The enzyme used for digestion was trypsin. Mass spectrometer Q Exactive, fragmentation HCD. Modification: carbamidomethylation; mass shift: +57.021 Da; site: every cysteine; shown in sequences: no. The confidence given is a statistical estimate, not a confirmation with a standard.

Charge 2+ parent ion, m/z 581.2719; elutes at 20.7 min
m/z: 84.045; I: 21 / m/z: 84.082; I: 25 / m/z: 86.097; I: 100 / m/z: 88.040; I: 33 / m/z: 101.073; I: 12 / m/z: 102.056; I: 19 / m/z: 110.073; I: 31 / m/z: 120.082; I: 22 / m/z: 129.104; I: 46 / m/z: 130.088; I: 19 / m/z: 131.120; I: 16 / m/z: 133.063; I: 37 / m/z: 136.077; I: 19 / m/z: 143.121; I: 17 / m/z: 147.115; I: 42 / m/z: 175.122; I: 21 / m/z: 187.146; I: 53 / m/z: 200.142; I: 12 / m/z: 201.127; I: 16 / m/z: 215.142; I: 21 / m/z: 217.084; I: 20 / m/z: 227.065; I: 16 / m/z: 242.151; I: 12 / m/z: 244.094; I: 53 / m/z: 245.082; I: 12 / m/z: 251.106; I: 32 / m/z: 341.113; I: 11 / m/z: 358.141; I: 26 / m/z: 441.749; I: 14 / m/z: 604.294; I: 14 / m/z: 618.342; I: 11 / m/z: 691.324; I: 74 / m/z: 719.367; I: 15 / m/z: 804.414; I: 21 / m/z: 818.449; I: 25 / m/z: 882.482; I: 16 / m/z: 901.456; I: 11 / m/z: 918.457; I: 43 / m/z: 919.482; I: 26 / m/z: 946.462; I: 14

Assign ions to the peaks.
{"175.122": "y1 +R", "604.294": "y4 +ENW", "691.324": "y5 +S", "804.414": "y6 +I", "918.457": "y7 +N", "244.094": "b2 +DQ", "358.141": "b3 +N", "341.113": "b3-NH3", "88.040": "a1", "84.045": "immonium E-H2O", "86.097": "immonium L/I", "101.073": "immonium Q", "102.056": "immonium E"}

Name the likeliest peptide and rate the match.
DQNISENWR
Confidence in the match: good
Runners-up: nothing close

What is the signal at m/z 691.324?
Assignment for m/z 691.324: y5, i.e. the last 5 residues (SENWR), charge 1+.

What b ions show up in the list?
b2 and b3.

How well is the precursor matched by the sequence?
The expected m/z is 581.2678, making the error +7.1 ppm.

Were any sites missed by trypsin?
None were missed.